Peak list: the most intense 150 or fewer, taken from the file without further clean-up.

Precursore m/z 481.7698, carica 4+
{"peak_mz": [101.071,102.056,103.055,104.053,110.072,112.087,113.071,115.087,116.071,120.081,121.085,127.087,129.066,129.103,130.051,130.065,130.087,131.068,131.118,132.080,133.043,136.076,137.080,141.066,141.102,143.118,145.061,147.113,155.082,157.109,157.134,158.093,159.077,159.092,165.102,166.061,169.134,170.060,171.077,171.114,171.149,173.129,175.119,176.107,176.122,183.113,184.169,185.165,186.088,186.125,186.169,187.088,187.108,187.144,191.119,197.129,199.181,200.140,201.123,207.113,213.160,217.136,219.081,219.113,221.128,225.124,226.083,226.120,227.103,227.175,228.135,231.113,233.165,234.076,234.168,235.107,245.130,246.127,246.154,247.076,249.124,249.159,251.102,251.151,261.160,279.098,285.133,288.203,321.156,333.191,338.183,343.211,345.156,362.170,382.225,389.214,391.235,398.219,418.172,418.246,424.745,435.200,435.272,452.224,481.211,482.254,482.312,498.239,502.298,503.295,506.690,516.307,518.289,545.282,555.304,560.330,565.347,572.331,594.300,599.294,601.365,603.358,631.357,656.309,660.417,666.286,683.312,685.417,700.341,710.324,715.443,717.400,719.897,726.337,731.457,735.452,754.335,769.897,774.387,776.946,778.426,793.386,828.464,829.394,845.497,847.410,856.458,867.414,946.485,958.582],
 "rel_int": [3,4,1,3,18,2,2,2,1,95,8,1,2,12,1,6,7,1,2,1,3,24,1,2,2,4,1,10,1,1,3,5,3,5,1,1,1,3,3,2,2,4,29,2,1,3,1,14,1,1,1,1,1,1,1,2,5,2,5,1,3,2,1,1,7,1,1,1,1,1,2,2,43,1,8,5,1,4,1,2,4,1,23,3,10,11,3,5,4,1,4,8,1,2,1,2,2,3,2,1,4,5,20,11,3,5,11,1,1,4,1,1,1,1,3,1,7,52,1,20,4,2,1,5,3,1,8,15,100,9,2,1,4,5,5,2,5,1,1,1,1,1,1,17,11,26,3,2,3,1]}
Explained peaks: 147.113 (y(1)); 391.235 (y(3)); 660.417 (y(5)); 731.457 (y(6)); 845.497 (y(7)); 958.582 (y(8)); 719.897 (y(12)^2+); 856.458 (y(14)^2+); 213.160 (b(2)); 129.103 (y(1)-H2O); 130.087 (y(1)-NH3); 828.464 (y(7)-NH3); 555.304 (b(5)-H2O); 185.165 (a(2)); 101.071 (immonium Q); 110.072 (immonium H); 112.087 (immonium R-NH3); 120.081 (immonium F); 133.043 (immonium C(cam)); 121.085 (immonium F M+1); 186.169 (a(2) M+1)
Leading candidate: VLC[Carbamidomethyl]ISH[Carbamidomethyl]QALNALRPFK
Confidence: very weak
Measured neutral mass: 1923.050 Da

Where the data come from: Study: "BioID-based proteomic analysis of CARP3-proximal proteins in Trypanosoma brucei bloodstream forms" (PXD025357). The material is from Trypanosoma brucei. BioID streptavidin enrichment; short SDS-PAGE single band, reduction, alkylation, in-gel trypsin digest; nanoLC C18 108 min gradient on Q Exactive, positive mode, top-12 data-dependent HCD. Experimental condition: material: cells; time: bloodstream form. The protein sample was treated with trypsin for digestion. Data were collected on Q Exactive. Multiply charged fragments may be listed at their singly charged m/z, since the data were charge-deconvoluted.